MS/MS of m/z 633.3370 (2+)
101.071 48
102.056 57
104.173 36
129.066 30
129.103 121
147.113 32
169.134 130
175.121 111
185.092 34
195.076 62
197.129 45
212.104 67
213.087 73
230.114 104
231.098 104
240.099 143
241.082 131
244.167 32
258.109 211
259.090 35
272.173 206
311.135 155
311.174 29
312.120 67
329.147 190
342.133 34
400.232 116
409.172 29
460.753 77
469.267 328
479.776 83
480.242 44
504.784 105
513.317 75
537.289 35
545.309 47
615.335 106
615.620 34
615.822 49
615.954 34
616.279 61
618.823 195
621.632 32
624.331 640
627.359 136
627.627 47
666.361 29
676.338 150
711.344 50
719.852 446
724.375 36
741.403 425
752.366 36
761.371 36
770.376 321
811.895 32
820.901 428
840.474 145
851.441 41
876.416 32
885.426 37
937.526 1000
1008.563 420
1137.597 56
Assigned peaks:
* 175.12 = y1+ +R
* 272.17 = y2+ +P
* 400.23 = y3+ +Q
* 513.32 = y4+ +I
* 627.36 = y5+ +N
* 741.40 = y6+ +N
* 840.47 = y7+ +V
* 937.53 = y8+ +P
* 469.27 = y8++
* 1008.56 = y9+ +A
* 504.78 = y9++
* 1137.60 = y10+ +E
* 258.11 = b2+ +QE
* 329.15 = b3+ +A
* 724.38 = y6-NH3+
* 460.75 = y8-NH3++
* 240.10 = b2-H2O+
* 241.08 = b2-NH3+
* 311.14 = b3-H2O+
* 312.12 = b3-NH3+
* 409.17 = b4-NH3+
* 101.07 = a1+
* 230.11 = a2+
* 624.33 = p-H2O++
* 169.13 = PV-CO internal
* 197.13 = PV internal
* 311.17 = PVN internal
* 666.36 = PVNNIQ internal
* 102.06 = immonium E
Best match: QEAPVNNIQPR, almost certain, 99%
Chemical formula: C53H88N18O18 | Monoisotopic mass: 1264.6524 Da | Bonds covered: 10 of 10 | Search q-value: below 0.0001 | Protein match: Hydroxylamine reductase (hcp, A0A0H3A6S9) | Residues: 14-24 | Organism: Nitratidesulfovibrio vulgaris | Precursor neutral mass: 1264.659 Da | Order not shown by the fragments: none

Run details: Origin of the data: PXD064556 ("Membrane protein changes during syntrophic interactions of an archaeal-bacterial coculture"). Species in the dataset: Nitratidesulfovibrio vulgaris str. Hildenborough and Methanococcus maripaludis S2. Proteolysis: trypsin. Acquired on Orbitrap Exploris 480 with HCD.